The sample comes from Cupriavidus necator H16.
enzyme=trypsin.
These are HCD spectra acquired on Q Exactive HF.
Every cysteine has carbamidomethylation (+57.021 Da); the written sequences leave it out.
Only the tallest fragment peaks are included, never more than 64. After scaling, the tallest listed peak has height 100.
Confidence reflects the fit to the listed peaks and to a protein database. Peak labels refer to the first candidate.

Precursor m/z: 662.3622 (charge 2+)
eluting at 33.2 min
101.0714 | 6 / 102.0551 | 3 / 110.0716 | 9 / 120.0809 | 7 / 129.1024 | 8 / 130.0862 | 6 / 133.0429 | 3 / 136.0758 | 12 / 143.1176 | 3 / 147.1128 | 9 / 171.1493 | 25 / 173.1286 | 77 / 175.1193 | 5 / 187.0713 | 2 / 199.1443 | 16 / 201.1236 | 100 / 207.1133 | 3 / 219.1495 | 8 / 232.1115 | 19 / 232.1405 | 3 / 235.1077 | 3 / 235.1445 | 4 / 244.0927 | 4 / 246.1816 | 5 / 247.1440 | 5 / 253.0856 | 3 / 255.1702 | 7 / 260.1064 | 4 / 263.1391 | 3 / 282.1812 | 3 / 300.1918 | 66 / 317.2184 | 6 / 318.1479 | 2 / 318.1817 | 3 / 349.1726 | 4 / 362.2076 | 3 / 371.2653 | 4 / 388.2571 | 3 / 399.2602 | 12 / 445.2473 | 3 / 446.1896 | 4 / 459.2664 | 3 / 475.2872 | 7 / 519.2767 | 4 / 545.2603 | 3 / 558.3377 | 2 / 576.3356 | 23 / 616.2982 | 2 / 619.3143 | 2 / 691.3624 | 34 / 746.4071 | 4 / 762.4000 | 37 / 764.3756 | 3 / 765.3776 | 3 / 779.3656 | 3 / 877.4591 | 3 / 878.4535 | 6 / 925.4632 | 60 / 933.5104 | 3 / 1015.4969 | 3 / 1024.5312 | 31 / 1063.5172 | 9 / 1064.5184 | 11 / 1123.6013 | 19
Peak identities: y1 at 147.1128 | y2 at 246.1816 | y3 at 317.2184 | y4 at 388.2571 | y5 at 475.2872 | y6 at 576.3356 | y7 at 691.3624 | y8 at 762.4000 | y9 at 925.4632 | y10 at 1024.5312 | y11 at 1123.6013 | b2 at 201.1236 | b3 at 300.1918 | b4 at 399.2602 | y1-H2O at 129.1024 | y1-NH3 at 130.0862 | b3-H2O at 282.1812 | a2 at 173.1286 | a4 at 371.2653 | internal VV-CO at 171.1493 | internal AN(deam) at 187.0713 | internal VV at 199.1443 | internal YA-CO at 207.1133 | internal YA at 235.1077 | internal VY-CO at 235.1445 | internal VY at 263.1391 | internal VVY at 362.2076 | immonium Y at 136.0758
Ranked matches:
1) TVVVYAN(deam)TSAAVK, 99%
Modified residues: deamidation on N7
Monoisotopic mass: 1322.7082 Da
Share of listed intensity explained: 78%
Bond coverage: 11 of 12
From protein: Quinolinate synthase (nadA, Q0K7A8)
Residues the ladder does not order: T1-V2